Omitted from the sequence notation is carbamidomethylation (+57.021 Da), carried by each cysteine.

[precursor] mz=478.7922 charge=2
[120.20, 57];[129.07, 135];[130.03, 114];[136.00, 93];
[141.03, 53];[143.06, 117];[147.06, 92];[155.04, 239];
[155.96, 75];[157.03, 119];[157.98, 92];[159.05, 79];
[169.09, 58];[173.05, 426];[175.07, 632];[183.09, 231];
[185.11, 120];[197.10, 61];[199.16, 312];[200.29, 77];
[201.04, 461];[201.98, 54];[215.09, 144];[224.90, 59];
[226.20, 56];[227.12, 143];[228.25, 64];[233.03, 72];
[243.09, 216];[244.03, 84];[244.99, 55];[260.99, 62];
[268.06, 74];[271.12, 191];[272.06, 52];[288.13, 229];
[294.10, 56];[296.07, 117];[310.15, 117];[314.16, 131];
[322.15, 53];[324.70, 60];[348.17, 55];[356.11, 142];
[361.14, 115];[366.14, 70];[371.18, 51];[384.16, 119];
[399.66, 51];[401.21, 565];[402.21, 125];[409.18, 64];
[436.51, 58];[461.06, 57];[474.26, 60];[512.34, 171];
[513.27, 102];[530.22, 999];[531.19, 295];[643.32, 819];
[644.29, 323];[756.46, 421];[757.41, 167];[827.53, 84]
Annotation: 175.07 y1, 288.13 y2, 401.21 y3, 530.22 y4, 643.32 y5, 322.15 y5^2+, 756.46 y6, 827.53 y7, 201.04 b2, 314.16 b3, 157.03 y1-H2O, 271.12 y2-NH3, 384.16 y3-NH3, 183.09 b2-H2O, 296.07 b3-H2O, 409.18 b4-H2O, 173.05 a2, 402.21 y3 isotope, 531.19 y4 isotope, 644.29 y5 isotope, 757.41 y6 isotope
Peptide: EALLELLR
Est. probability: 85%
PTMs: none; Calculated monoisotopic mass: 955.5702 Da; Matched intensity: 62%; Precursor neutral mass: 955.570 Da; Residues whose order the peaks leave open: none

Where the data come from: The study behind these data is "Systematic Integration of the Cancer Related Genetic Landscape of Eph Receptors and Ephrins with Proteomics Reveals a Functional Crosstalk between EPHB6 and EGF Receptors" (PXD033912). The sample derives from Homo sapiens. Recorded for this sample: strain: HEK293 Flp-In T-REx; material: cells; extract: streptavidin pulldown (BioID). Which instrument? Orbitrap Fusion. Fragment tolerance: 0.5 m/z.